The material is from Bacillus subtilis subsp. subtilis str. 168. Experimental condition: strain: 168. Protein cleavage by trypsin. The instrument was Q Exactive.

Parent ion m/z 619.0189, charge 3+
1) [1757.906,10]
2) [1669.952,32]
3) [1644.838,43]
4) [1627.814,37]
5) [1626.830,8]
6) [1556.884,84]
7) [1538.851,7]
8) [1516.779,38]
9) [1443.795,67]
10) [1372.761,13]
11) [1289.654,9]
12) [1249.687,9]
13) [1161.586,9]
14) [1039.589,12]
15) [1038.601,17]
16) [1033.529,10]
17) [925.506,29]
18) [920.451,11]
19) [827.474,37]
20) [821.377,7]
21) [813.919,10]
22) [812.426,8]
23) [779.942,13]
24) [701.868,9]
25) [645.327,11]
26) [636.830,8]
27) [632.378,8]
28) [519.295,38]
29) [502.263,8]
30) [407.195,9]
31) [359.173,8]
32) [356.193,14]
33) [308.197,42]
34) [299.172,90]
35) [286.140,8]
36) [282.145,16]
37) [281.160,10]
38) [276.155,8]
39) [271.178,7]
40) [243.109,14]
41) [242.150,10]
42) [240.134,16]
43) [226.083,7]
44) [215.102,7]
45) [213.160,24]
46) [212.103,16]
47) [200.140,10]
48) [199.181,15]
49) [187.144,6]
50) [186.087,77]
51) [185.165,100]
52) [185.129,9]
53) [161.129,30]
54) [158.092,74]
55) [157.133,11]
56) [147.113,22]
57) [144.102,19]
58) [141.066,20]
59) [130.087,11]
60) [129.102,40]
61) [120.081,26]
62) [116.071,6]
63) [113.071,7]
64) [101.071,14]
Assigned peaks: no assignments
ID: no reliable match
Measured neutral mass: 1854.035 Da